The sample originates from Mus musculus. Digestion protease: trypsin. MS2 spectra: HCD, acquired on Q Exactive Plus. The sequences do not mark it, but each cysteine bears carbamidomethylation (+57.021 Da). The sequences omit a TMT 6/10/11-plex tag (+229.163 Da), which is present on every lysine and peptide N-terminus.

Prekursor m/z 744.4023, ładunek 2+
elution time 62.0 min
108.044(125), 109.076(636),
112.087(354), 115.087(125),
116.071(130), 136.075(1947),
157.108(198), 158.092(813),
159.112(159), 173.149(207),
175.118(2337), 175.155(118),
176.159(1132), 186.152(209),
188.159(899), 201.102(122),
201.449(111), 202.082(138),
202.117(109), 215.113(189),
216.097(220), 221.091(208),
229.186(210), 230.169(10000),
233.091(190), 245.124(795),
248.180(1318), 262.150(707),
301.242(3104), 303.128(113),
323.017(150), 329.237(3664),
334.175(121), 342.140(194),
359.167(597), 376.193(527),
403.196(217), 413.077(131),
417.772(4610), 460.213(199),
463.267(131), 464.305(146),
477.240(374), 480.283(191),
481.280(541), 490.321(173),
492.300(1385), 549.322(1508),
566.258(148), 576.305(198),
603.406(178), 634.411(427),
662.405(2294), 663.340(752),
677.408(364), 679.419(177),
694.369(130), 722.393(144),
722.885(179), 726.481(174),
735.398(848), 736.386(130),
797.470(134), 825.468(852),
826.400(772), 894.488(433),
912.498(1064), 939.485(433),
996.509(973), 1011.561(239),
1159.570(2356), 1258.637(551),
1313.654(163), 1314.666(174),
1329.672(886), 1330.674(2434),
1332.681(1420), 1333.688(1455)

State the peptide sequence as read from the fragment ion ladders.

Precursor m/z = 744.4023, charge = 2+, neutral mass = 1486.790 Da.

y ladder, starting at 19.018 for water plus a proton, read from the C-terminus:
y1 175.118: +156.100 = R
y2 262.150: +87.032 = S
y3 376.193: +114.043 = N
y4 477.240: +101.047 = T
y5 576.305: +99.065 = V
y6 663.340: +87.035 = S
y7 826.400: +163.060 = Y
y8 939.485: +113.085 = L/I
y9 996.509: +57.024 = G
y10 1159.570: +163.061 = Y
Beyond the last y ion, up to the whole peptide (MH+): 328.23 = V with the terminal +229.16

The b ions, taken from the N-terminus, build up from a proton (1.007):
b1 329.237: +328.230 = V with the terminal +229.16
b2 492.300: +163.063 = Y
b3 549.322: +57.022 = G
b4 662.405: +113.083 = L/I
b5 825.468: +163.063 = Y
b6 912.498: +87.030 = S
b7 1011.561: +99.063 = V

matched_peptide = VYGLYSVTNSR; calculated_mass = 1486.798 Da. The mass differences alone cannot distinguish L from I.

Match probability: 0.99
Interpreted peaks: {"112.087": "imm. R-NH3", "136.075": "imm. Y", "157.108": "y1-H2O+", "158.092": "y1-NH3+", "175.118": "y1+", "202.082": "internal NS", "216.097": "internal TN", "221.091": "internal YG", "230.169": "intact tag", "245.124": "y2-NH3+", "262.150": "y2+", "301.242": "a1+", "303.128": "internal TNS", "329.237": "b1+", "334.175": "internal YGL", "359.167": "y3-NH3+", "376.193": "y3+", "460.213": "y4-NH3+", "464.305": "a2+", "477.240": "y4+", "492.300": "b2+", "549.322": "b3+", "576.305": "y5+", "634.411": "a4+", "662.405": "b4+", "663.340": "y6+", "735.398": "precursor-H2O++", "797.470": "a5+", "825.468": "b5+", "826.400": "y7+", "894.488": "b6-H2O+", "912.498": "b6+", "939.485": "y8+", "996.509": "y9+", "1011.561": "b7+", "1159.570": "y10+"}